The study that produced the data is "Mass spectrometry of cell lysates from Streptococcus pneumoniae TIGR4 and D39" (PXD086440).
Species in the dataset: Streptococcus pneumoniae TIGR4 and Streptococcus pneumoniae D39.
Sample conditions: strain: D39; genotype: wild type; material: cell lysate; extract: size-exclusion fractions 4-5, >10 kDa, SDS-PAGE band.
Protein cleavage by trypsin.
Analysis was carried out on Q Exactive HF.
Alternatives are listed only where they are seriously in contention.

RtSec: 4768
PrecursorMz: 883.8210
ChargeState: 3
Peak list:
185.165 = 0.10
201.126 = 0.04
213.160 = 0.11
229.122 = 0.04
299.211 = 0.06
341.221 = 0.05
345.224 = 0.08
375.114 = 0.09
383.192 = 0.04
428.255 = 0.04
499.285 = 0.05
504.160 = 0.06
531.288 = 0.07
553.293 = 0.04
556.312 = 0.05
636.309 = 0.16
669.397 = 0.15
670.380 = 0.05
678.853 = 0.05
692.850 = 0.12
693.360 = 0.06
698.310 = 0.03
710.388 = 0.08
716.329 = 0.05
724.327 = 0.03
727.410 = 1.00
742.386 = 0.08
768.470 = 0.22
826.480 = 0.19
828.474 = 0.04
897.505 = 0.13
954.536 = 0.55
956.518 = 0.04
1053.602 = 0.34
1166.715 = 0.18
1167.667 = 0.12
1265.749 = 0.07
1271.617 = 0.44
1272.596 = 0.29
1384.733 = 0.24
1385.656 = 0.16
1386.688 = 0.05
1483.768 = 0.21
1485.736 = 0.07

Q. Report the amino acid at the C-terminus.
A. It is arginine (R).

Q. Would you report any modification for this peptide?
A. No.

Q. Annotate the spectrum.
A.
  345.224 y3 +AVR
  531.288 y5 +GE
  727.410 y7 +PV
  826.480 y8 +V
  954.536 y10 +AG
  1053.602 y11 +V
  1265.749 y13 +VI
  299.211 b3 +KAV
  428.255 b4 +E
  499.285 b5 +A
  556.312 b6 +G
  669.397 b7 +L
  768.470 b8 +V
  897.505 b9 +E
  1271.617 b13
  636.309 b13²⁺
  692.850 b14²⁺ +I
  1483.768 b15 +V
  742.386 b15²⁺
  229.122 y4-NH3²⁺
  710.388 y7-NH3
  185.165 internal-LV-CO
  213.160 internal-LV
  341.221 internal-AGLV
  375.114 internal-SGDD
  383.192 internal-PVGE

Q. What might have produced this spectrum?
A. {"KAVEAGLVESGDDIVIVAGVPVGEAVR": "99%"}

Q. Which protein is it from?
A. Pyruvate kinase (pyk, A0A0H2ZQE0, Streptococcus pneumoniae), residues 465 to 491.

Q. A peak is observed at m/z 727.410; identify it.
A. The ion y7 accounts for m/z 727.410: the last 7 residues (PVGEAVR), charge 1+.

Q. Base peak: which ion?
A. The peak at m/z 727.410 is y7: the last 7 residues (PVGEAVR), charge 1+.

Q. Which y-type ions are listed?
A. y3, y5, y7, y8, y10, y11 and y13.